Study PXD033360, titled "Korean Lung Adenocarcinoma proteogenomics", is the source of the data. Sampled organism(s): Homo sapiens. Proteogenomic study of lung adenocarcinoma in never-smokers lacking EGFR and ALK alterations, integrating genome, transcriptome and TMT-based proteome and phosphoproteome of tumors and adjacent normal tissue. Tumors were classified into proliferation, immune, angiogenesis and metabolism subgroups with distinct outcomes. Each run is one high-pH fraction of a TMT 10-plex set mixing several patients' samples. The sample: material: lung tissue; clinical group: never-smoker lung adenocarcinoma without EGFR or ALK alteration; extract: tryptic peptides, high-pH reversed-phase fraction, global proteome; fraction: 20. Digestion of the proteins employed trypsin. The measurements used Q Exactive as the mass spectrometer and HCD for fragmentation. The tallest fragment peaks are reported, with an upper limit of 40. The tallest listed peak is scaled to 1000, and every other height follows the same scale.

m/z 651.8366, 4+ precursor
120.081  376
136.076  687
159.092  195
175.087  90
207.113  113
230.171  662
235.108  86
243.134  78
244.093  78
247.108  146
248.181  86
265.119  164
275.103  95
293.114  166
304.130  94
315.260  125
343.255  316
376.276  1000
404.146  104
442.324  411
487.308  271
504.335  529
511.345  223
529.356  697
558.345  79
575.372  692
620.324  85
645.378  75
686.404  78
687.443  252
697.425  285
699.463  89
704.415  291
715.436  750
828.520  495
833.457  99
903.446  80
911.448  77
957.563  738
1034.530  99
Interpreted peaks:
| m/z | ion |
|---|---|
| 376.276 | y1 +K(+229.16) |
| 504.335 | y2 +Q |
| 575.372 | y3 +A |
| 704.415 | y4 +E |
| 833.457 | y5 +E |
| 1034.530 | y7 +SN |
| 343.255 | b1 +(+229.16)-I |
| 442.324 | b2 +V |
| 529.356 | b3 +S |
| 715.436 | b4 +W |
| 828.520 | b5 +L |
| 957.563 | b6 +E |
| 487.308 | y2-NH3 |
| 558.345 | y3-NH3 |
| 686.404 | y4-H2O |
| 511.345 | b3-H2O |
| 697.425 | b4-H2O |
| 315.260 | a1 |
| 687.443 | a4 |
| 207.113 | int SF-CO |
| 235.108 | int SF |
| 243.134 | int LE |
| 244.093 | int NE |
| 265.119 | int EY-CO |
| 275.103 | int EY-H2O |
| 293.114 | int EY |
| 120.081 | F immonium |
| 136.076 | Y immonium |
| 159.092 | W immonium |
| 230.171 | whole tag |
Peptide: (+229.16)-IVSWLEYESSFSNEEAQK(+229.16)
Confidence: almost certain
Competing matches: none
Modifications: a TMT 6/10/11-plex tag on the N-terminus and a TMT 6/10/11-plex tag on K18
Calculated mass: 2603.3161 Da
Precursor mass error: +0.5 ppm
Share of listed intensity explained: 92%
Backbone bonds with an ion: 12 of 17
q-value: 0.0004
Protein match: Peptidyl-prolyl cis-trans isomerase FKBP4 (FKBP4, Q02790)
Location: 296-313
Precursor neutral mass: 2603.317 Da
Stretches of unproven order: Y7-F11, S12-N13